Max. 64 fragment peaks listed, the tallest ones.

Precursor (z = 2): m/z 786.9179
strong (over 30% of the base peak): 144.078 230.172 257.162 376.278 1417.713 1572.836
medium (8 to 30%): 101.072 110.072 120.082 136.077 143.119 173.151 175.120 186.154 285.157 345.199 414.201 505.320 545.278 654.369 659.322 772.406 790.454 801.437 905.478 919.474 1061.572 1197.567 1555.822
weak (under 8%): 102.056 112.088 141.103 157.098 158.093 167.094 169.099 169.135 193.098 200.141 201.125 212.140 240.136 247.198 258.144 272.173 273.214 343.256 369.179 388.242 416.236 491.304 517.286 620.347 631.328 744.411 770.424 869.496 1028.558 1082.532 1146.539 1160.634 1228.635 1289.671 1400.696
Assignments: 376.278 y1, 491.304 y2, 654.369 y3, 801.437 y4, 1028.558 y6, 1228.635 y8, 345.199 b1, 416.236 b2, 545.278 b3, 659.322 b4, 772.406 b5, 919.474 b6, 1082.532 b7, 1197.567 b8, 388.242 a2, 517.286 a3, 631.328 a4, 744.411 a5, 1572.836 precursor, 102.056 immonium E, 120.082 immonium F, 136.077 immonium Y, 230.172 cleaved tag
Candidate sequences:
1. [TMT6plex]-DAENLFYDK[TMT6plex] (99%)
Mods: a TMT 6/10/11-plex tag on the N-terminus and a TMT 6/10/11-plex tag on K9
Molecular formula: C66[13C]8H111N13[15N]2O22
Theoretical neutral mass: 1571.8237 Da
Error: -1.6 ppm
Bond coverage: 8 of 8
From protein: Glutamine synthetase (glnA2, Q0K3K9)
Position in protein: 297-305
Observed mass: 1571.821 Da

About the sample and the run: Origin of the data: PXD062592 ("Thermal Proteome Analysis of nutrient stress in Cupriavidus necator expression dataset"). Source species: Cupriavidus necator H16. For digestion, trypsin was used. The peptides were measured on Q Exactive. Fragment peaks have been charge-reduced to 1+ wherever their charge could be determined.